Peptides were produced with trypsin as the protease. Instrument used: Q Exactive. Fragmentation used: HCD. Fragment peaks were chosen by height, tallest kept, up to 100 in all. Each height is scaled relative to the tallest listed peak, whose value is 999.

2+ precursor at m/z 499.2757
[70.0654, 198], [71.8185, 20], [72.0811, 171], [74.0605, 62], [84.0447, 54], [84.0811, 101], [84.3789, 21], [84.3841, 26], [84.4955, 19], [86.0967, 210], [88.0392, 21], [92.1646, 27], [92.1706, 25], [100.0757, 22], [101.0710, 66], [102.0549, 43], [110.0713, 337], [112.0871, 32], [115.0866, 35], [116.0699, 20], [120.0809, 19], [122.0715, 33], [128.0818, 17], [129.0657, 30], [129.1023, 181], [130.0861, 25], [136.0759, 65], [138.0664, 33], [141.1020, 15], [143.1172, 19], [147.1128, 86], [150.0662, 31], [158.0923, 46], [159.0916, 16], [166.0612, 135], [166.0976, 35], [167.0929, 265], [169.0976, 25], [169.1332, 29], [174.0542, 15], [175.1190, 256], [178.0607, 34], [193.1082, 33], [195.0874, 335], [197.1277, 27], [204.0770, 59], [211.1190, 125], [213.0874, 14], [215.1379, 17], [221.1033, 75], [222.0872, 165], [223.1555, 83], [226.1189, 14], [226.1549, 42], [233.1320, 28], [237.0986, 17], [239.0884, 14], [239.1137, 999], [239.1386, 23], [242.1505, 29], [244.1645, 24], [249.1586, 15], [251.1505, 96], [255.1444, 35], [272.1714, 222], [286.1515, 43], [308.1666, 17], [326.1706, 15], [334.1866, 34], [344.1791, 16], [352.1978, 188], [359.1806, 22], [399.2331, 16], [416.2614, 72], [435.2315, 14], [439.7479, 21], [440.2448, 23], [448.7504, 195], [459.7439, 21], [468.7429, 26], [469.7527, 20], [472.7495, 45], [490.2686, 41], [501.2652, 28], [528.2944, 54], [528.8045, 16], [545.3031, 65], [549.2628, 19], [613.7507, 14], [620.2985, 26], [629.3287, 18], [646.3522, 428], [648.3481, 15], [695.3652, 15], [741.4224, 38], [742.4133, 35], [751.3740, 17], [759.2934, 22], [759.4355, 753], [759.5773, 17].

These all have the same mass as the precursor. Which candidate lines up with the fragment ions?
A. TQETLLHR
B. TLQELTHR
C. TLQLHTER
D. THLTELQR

Answer: D (THLTELQR). Compare the matched b and y ions: 2 for A, 3 for B, 3 for C and 9 for D.

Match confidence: secure
Assignments: {"239.11": "b_2", "759.44": "y_6", "646.35": "y_5", "110.07": "Imm-H", "175.12": "y_1", "86.10": "Imm-L/I", "448.75": "y_7++", "352.20": "b_3", "211.12": "a_2", "251.15": "internal-HL", "223.16": "internal-HL-CO", "221.10": "b_2-H2O", "416.26": "y_3", "101.07": "Imm-Q", "545.30": "y_4", "74.06": "a_1", "84.04": "Imm-E-H2O", "158.09": "y_1-NH3", "102.05": "Imm-E", "286.15": "y_2-NH3", "490.27": "precursor-H2O++", "741.42": "y_6-H2O", "742.41": "y_6-NH3", "334.19": "b_3-H2O", "112.09": "Imm-R-NH3", "242.15": "internal-LQ", "197.13": "internal-LT-H2O", "439.75": "y_7-H2O++", "629.33": "y_5-NH3", "215.14": "internal-LT", "344.18": "internal-LTE", "399.23": "y_3-NH3", "695.37": "b_6", "326.17": "internal-LTE-H2O", "435.23": "b_4-H2O"}